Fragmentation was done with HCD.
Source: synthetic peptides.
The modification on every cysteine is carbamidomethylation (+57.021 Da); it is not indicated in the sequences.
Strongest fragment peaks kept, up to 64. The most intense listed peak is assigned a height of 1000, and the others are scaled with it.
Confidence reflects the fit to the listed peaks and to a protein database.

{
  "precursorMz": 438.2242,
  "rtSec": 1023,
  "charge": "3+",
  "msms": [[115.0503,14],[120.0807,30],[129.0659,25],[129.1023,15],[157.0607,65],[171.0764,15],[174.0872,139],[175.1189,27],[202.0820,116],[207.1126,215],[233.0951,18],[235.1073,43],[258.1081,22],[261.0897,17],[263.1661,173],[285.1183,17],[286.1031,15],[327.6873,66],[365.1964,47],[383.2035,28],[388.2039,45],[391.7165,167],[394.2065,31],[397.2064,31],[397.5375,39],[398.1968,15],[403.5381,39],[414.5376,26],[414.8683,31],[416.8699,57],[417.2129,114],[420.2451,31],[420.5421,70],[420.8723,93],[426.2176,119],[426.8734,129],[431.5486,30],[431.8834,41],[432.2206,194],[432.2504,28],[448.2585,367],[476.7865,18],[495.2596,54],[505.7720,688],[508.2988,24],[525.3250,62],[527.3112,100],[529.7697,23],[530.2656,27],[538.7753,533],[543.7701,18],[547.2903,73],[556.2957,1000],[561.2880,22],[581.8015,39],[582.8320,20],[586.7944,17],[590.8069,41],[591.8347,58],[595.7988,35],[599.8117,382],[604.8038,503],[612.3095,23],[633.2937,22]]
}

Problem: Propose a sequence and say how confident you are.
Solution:
* NSTDLQEPRPR, secure

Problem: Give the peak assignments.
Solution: a(2) = 174.0872, y(1) = 175.1189, b(2) = 202.0820, internal QE = 258.1081, y(4)++ = 263.1661, b(3)-H2O = 285.1183, b(3)-NH3 = 286.1031, y(5)++ = 327.6873, y(6)-NH3++ = 383.2035, y(6)++ = 391.7165, p-H2O+++ = 432.2206, y(7)++ = 448.2585, y(8)++ = 505.7720, y(4)-NH3 = 508.2988, y(4) = 525.3250, y(9)-H2O++ = 547.2903, y(9)++ = 556.2957, y(10)-H2O++ = 590.8069, y(10)++ = 599.8117

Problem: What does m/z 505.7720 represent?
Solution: Peak at m/z 505.7720, assigned y(8)++: the last 8 residues (DLQEPRPR), charge 2+.